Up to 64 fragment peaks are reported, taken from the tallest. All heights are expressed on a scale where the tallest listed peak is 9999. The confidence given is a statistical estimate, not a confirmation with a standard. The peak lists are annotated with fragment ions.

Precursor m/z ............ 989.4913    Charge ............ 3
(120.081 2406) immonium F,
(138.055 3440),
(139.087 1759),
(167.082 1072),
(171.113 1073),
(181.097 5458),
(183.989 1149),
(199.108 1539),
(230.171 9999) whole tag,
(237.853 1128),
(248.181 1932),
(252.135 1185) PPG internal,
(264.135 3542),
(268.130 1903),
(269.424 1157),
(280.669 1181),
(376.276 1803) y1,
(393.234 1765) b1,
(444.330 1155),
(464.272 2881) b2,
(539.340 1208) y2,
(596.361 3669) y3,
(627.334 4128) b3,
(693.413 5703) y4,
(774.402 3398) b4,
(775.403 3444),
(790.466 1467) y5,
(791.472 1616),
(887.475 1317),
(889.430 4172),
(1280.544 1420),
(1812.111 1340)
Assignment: (tmt)-YAYFNGC(cam)SSPTAPLSPM(ox)SPPGYK(tmt)
Conf.: highly likely, 90%
Modified residues: a TMT 6/10/11-plex tag on the N-terminus, carbamidomethylation on C7, oxidation on M17 and a TMT 6/10/11-plex tag on K23
Bonds covered: 9 of 22
Species: Mus musculus
Measured neutral mass: 2965.452 Da
Residues the ladder does not order: N5-S18

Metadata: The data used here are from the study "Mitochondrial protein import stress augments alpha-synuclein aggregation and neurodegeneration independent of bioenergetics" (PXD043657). The sample was prepared from Mus musculus. Conditions of this sample: material: spinal cord, Triton X-100 insoluble fraction; extract: 0.5% Triton X-100 insoluble fraction. Peptides were produced with trypsin as the protease. Tandem mass spectra were obtained on Orbitrap Fusion Lumos.